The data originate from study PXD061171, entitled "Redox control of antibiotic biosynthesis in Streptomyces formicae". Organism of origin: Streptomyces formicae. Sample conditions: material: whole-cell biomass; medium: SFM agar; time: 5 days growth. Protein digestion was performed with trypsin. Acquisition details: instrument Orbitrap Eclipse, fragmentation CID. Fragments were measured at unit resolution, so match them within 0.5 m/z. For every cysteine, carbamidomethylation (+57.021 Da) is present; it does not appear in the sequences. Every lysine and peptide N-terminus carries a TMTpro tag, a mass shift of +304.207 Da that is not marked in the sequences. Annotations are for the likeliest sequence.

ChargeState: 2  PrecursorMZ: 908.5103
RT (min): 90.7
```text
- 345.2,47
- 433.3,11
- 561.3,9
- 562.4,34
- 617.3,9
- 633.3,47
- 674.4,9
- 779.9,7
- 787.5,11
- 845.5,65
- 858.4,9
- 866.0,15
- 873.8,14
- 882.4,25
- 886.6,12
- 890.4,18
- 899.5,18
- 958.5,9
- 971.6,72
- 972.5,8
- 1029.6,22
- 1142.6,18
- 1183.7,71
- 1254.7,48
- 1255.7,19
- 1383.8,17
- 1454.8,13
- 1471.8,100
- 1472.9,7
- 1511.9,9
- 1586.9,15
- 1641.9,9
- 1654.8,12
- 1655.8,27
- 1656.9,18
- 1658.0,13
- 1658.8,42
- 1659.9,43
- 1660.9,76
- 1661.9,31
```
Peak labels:
- y3, 345.2
- y5, 561.3
- y6, 674.4
- y7, 787.5
- y8, 858.4
- y9, 971.6
- y11, 1183.7
- y12, 1254.7
- y13, 1383.8
- y14, 1454.8
- b2, 433.3
- b3, 562.4
- b4, 633.3
- b6, 845.5
- b7, 958.5
- b8, 1029.6
- b9, 1142.6
- b12, 1471.8
- b14, 1641.9
- parent-H2O++, 899.5
- y9 13C, 972.5
- b12 13C, 1472.9
Hits:
#1 GAEAPDLALLTDGLR (confidence 0.99)
Modified residues: only the fixed ones | Chemical formula: C73[13C]7H135N19[15N]2O26 | Precursor error: -0.1 ppm | Intensity explained: 62% | Bond coverage: 11 of 14 | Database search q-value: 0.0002 | Source protein: sulfate adenylyltransferase (KY5_6342c, A0A291QHS1) | Position in protein: 65-79